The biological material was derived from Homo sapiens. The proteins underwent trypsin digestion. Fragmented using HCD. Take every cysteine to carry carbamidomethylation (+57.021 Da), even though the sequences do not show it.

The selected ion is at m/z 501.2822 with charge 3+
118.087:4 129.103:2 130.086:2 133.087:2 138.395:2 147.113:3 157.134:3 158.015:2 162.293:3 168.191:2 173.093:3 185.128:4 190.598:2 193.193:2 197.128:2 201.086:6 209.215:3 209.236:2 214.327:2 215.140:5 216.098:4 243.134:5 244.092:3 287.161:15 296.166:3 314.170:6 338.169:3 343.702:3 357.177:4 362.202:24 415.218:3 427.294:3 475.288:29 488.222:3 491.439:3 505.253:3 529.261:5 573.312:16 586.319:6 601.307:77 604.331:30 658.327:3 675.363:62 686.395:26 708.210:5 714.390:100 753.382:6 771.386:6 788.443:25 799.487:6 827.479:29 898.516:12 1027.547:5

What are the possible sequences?
(-17.03)-QYRGIILAEISQK (very high, 99%)

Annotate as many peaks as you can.
mz,ion
714.390,b6
601.307,b5
675.363,y6
604.331,y5
827.479,b7
475.288,y4
686.395,a6
788.443,y7
362.202,y3
573.312,a5
898.516,b8
314.170,LAE internal
586.319,y5-H2O
201.086,AE internal
215.140,EI-CO internal
1027.547,b9
243.134,EI internal
185.128,LA internal
216.098,SQ internal
157.134,LA-CO internal
147.113,y1
488.222,b4
173.093,y3-NH3 2+
130.086,y1-NH3
129.103,y1-H2O

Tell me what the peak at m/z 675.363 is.
The peak at m/z 675.363 is assigned to y6, which represents the last 6 residues (AEISQK), charge 1+.

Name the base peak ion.
m/z 714.390 is assigned as b6, that is, the first 6 residues (QYRGII), charge 1+.